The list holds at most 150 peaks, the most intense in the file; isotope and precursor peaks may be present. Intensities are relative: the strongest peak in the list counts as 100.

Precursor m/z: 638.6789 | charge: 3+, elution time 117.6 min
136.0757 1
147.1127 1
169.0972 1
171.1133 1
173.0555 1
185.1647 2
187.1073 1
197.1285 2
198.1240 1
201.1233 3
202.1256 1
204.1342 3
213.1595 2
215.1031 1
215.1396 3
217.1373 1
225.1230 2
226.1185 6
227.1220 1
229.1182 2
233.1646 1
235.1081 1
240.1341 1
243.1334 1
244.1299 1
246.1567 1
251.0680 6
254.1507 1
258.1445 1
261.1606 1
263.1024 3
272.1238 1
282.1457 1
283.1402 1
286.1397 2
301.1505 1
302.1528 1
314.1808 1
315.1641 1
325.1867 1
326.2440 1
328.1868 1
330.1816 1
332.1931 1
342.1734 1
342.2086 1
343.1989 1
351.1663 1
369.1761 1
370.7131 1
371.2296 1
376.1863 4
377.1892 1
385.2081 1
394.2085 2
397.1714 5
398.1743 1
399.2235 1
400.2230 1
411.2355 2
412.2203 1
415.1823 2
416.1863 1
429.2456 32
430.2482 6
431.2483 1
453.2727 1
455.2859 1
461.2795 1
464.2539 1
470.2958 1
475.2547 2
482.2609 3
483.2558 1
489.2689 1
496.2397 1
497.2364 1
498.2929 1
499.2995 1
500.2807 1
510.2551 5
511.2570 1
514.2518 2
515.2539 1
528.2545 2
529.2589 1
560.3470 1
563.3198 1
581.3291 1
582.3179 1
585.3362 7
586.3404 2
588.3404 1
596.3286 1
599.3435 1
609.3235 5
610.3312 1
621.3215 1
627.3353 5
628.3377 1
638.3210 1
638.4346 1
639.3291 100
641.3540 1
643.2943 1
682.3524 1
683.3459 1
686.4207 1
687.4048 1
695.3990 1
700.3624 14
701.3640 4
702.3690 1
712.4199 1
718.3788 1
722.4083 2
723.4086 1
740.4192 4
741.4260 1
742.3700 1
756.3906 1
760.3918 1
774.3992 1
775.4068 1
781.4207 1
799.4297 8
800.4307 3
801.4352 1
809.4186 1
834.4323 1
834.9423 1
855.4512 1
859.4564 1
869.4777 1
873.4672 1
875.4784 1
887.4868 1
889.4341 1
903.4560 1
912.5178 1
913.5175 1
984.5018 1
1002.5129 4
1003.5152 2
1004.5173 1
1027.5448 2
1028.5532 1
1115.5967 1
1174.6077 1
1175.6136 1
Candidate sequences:
#1 ELGDIVLFDIVDGVPQGK (confident, 99%)
Mods: none
Matched intensity: 57%
Order not fixed by the main ion series: E1-L2, G3-D4, I5-V6, G13-V14
Labelled peaks: y1 147.11, y2 204.13, y3 332.19, y4 429.25, y6 585.34, y7 700.36, y8 799.43, y9 912.52, y10 1027.54, y11 1174.61, b2 243.13, b4 415.18, b6 627.34, b7 740.42, b8 887.49, b9 1002.51, b10 1115.60, y2-NH3 187.11, y3-H2O 314.18, y3-NH3 315.16, y4-H2O 411.24, y4-NH3 412.22, y7-H2O 682.35, y7-NH3^2+ 342.17, y8-H2O 781.42, b2-H2O 225.12, b3-H2O 282.15, b4-H2O 397.17, b5-H2O 510.26, b6-H2O 609.32, b7-H2O 722.41, b8-H2O 869.48, b9-H2O 984.50, a2 215.14, a6 599.34, a7 712.42, internal-LG 171.11, internal-GD 173.06, internal-IV-CO 185.16, internal-VP 197.13, internal-PQ-CO 198.12, internal-DI-CO 201.12, internal-IV 213.16, internal-VD 215.10, internal-PQ 226.12, internal-DI 229.12, internal-LF-CO 233.16, internal-FD-CO 235.11, internal-GVP 254.15, internal-LF 261.16, internal-FD 263.10, internal-VDG 272.12, internal-PQG 283.14, internal-LGD 286.14, internal-VPQ 325.19, internal-IVL 326.24, internal-DIV 328.19, internal-DGVP 369.18, internal-LFD 376.19, internal-GDIV 385.21, internal-LGDI 399.22, internal-VLFD 475.25, internal-LFDI 489.27, internal-DI-CO M+1 202.13, internal-PQ M+1 227.12, internal-LFD M+1 377.19, b4-H2O M+1 398.17, internal-LGDI M+1 400.22, b4 M+1 416.19, y4 M+1 430.25, y4 M+2 431.25, b5-H2O M+1 511.26, y6 M+1 586.34, b6-H2O M+1 610.33, b6 M+1 628.34, y7 M+1 701.36, y7 M+2 702.37, b7-H2O M+1 723.41, b7 M+1 741.43, y8 M+1 800.43, y8 M+2 801.44, y9 M+1 913.52, b9 M+1 1003.52, b9 M+2 1004.52, y10 M+1 1028.55, y11 M+1 1175.61

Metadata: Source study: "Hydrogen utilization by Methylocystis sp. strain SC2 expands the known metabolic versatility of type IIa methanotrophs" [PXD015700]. Sample from Methylocystis hydrogenophila. Conditions of this sample: strain: SC2; material: cells. Cleavage enzyme: trypsin. MS used: Q Exactive.